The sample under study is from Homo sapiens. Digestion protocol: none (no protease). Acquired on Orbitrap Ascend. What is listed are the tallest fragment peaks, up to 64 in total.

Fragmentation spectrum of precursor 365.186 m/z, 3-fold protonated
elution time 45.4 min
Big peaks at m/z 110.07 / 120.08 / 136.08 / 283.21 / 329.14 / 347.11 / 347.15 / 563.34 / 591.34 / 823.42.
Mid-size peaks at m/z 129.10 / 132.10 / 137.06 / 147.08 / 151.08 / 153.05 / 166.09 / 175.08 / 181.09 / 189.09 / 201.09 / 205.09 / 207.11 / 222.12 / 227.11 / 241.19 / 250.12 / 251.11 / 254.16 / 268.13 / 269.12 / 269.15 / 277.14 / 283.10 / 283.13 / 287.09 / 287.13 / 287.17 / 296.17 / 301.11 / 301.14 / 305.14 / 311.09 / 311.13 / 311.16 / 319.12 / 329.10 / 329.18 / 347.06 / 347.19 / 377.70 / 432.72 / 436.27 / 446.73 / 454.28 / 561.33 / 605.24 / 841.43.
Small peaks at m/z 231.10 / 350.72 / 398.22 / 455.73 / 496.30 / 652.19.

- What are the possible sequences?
  RPLSHYSSF (prob. 99%)

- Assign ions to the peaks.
  y1 166.09, b2 254.16, b4 454.28, b5 591.34, b5²⁺ 296.17, b6²⁺ 377.70, b7 841.43, b4-H2O 436.27, b5-H2O²⁺ 287.17, b7-H2O 823.42, b8-H2O²⁺ 455.73, a5 563.34, immonium H 110.07, immonium F 120.08, immonium Y 136.08

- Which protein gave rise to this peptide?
  CXXC-type zinc finger protein 5 (CXXC5, Q7LFL8), residues 77 to 85.

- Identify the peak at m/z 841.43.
  Ion: b7. m/z: 841.43. Corresponds to the first 7 residues (RPLSHYS), charge 1+.